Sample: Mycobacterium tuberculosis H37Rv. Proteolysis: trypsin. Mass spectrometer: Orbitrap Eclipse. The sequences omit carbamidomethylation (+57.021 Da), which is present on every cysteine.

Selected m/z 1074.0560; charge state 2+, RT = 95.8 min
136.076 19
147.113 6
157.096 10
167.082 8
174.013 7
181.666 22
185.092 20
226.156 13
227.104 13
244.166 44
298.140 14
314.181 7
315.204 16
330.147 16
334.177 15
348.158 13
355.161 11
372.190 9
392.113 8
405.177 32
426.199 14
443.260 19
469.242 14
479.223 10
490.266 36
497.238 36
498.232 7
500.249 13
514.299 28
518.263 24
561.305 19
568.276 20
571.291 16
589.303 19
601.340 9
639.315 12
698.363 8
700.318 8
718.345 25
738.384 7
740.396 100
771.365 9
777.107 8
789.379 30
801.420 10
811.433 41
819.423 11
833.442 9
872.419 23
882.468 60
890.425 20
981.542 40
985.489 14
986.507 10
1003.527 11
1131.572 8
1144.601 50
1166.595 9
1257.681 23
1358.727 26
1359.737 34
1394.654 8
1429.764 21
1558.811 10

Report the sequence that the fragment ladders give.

The precursor appears at m/z 1074.0560 with charge 2+; its neutral mass is 2146.097 Da.

Reading the y ions from the C-terminus, with water plus a proton (19.018) as the start:
y1 147.113: +128.095 = K
y2 244.166: +97.053 = P
y3 315.204: +71.038 = A
y? 443.260: +128.056 = perhaps Q, or A + G (order unknown)
y? 514.299: +71.039 = A
y? 740.396: +226.097 = perhaps E + P (order unknown)
y? 811.433: +71.037 = A
y? 882.468: +71.035 = A
y? 981.542: +99.074 = V
y? 1144.601: +163.059 = Y
y? 1257.681: +113.080 = L/I
y? 1358.727: +101.046 = T
y? 1429.764: +71.037 = A
y? 1558.811: +129.047 = E
MH+ exceeds the last y ion by 588.29, corresponding to a gap (residues unknown)

b series, N-terminal end first, starting from the mass of a proton (1.007):
b2 185.092: +184.085 = perhaps P + S (order unknown)
b3 348.158: +163.066 = Y
b4 405.177: +57.019 = G
b5 518.263: +113.086 = L/I
b6 589.303: +71.040 = A
b7 718.345: +129.042 = E
b8 789.379: +71.034 = A
b9 890.425: +101.046 = T

These singly charged ions give only part of the sequence: <gap 184.085>YGLAEATLYVAA<gap 226.097>A<gap 128.056>APK. Any L could be I.

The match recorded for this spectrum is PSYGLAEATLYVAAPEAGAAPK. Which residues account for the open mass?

184.085: PS, 184.085 by calculation
226.097: PE, 226.095 by calculation
128.056: GA, 128.059 by calculation
Whole peptide: calculated 2146.095 Da, measured 2146.097.

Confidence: confident
Peaks accounted for: y8 at 740.40, y10 at 882.47, y12 at 1144.60, y2 at 244.17, y9 at 811.43, y11 at 981.54, internal PEAGAA at 497.24, a5 at 490.27, y14 isotope at 1359.74, b4 at 405.18, b8 at 789.38, y6 at 514.30, y14 at 1358.73, b7 at 718.35, b5 at 518.26, b9-H2O at 872.42, y13 at 1257.68, y15 at 1429.76, b9 at 890.43, b2 at 185.09, Imm-Y at 136.08, a6 at 561.31, b6 at 589.30, y5 at 443.26, y3 at 315.20, b3-H2O at 330.15, b6-H2O at 571.29, internal YGL at 334.18, internal PEAGA at 426.20, b10-H2O at 985.49, internal APE at 298.14, internal PE at 227.10, b3 at 348.16, y2-H2O at 226.16, b5-H2O at 500.25, internal PEAG at 355.16, a2 at 157.10, y16 at 1558.81, b8-H2O at 771.37, b2-H2O at 167.08, y1 at 147.11